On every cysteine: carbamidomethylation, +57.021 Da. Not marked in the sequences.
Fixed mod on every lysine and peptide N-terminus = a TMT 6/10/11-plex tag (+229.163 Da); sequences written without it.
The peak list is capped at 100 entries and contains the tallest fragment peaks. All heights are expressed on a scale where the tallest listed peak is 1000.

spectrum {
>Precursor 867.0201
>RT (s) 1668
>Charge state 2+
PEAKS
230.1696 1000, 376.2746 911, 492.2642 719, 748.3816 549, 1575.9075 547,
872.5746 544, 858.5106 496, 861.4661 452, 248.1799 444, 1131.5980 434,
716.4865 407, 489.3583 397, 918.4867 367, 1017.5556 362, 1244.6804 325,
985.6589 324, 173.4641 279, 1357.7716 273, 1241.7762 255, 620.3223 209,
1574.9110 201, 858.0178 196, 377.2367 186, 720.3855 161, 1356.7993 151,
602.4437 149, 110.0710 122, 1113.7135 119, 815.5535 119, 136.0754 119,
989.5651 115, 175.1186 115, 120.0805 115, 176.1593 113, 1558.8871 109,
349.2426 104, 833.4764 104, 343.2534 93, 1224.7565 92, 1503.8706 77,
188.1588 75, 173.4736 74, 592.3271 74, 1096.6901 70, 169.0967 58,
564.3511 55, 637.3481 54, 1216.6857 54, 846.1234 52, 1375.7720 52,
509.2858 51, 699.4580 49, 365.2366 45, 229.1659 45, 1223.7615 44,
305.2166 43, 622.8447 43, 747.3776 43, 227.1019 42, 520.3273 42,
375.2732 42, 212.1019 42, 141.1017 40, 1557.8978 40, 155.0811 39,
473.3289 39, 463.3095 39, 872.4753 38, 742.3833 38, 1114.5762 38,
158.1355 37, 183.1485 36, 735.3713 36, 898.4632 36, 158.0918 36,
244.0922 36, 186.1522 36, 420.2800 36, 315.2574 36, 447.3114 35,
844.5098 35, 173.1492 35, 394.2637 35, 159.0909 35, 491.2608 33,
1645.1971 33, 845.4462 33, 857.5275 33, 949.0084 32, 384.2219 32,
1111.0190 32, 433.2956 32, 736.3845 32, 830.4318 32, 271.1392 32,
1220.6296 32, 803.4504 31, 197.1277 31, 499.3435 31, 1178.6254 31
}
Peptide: FDQQLGVNIIK
Estimated confidence: very high
Lower-ranked matches: -
Chemical formula: C74[13C]8H135N17[15N]2O21
Theoretical neutral mass: 1732.0289 Da
Cleavages seen: 10 of 10
Source protein: Mitochondrial heat shock protein 60-like protein (CTHT_0006080, G0RYB3)
Location: 462-472
Taxon: Chaetomium thermophilum
Neutral mass: 1732.026 Da
Peptide ends: one end was not made by the enzyme
Annotated peaks:
* 230.17 = intact tag
* 376.27 = y1
* 492.26 = b2
* 748.38 = b4
* 872.57 = y6
* 858.51 = precursor-17^2+
* 861.47 = b5
* 1131.60 = b8
* 716.49 = y4
* 489.36 = y2
* 918.49 = b6
* 1017.56 = b7
* 1244.68 = b9
* 985.66 = y7
* 1357.77 = b10
* 1241.78 = y9
* 620.32 = b3
* 858.02 = precursor-18^2+
* 377.24 = b1
* 720.39 = a4
* 1356.80 = y10
* 602.44 = y3
* 1113.71 = y8
* 815.55 = y5
* 989.57 = a7
* 120.08 = imm. F
* 349.24 = a1
* 1224.76 = y9-17
* 592.33 = a3
* 1096.69 = y8-17
* 1216.69 = a9
* 699.46 = y4-17
* 1114.58 = b8-17
* 244.09 = int DQ
* 384.22 = int LGVN
* 271.14 = int GVN

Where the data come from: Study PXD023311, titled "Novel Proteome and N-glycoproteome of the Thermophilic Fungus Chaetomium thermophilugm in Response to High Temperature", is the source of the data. Taxon: Thermochaetoides thermophila. Recorded for this sample: strain: CGMCC 3.17990; material: mycelium; medium: CCM medium; time: 3 days growth; temperature: 30, 50 and 55 °C mixed in one TMT set; fraction: 16. Digestion of the proteins employed trypsin. Fragment spectra were generated by HCD and measured on Q Exactive Plus.